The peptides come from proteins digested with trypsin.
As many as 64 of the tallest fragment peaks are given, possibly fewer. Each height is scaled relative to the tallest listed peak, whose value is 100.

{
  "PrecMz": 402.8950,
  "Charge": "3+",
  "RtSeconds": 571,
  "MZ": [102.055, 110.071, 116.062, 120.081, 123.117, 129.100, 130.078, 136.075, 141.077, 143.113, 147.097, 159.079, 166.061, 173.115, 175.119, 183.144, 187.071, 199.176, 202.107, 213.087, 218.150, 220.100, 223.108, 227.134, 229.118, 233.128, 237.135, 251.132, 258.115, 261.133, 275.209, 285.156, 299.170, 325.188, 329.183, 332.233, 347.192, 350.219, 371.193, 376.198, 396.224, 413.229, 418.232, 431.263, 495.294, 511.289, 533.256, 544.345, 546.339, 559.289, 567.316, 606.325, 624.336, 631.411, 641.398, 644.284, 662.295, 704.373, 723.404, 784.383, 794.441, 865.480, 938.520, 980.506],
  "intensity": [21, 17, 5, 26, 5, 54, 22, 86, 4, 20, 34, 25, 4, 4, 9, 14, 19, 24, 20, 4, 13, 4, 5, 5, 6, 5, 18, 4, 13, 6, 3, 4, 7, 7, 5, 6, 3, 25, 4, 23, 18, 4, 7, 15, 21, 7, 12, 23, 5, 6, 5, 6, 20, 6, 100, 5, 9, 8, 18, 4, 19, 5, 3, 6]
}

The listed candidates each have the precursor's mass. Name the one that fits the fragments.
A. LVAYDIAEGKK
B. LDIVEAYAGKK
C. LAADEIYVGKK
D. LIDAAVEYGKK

D, LIDAAVEYGKK. Totals of matched b and y ions: 2 for A, 4 for B, 3 for C and 8 for D.

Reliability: 0.99
Ions assigned: 102.055 = imm(E); 136.075 = imm(Y); 275.209 = y2+; 332.233 = y3+; 371.193 = int IDAA; 495.294 = y4+; 606.325 = y5-H2O+; 624.336 = y5+; 723.404 = y6+; 794.441 = y7+; 865.480 = y8+; 980.506 = y9+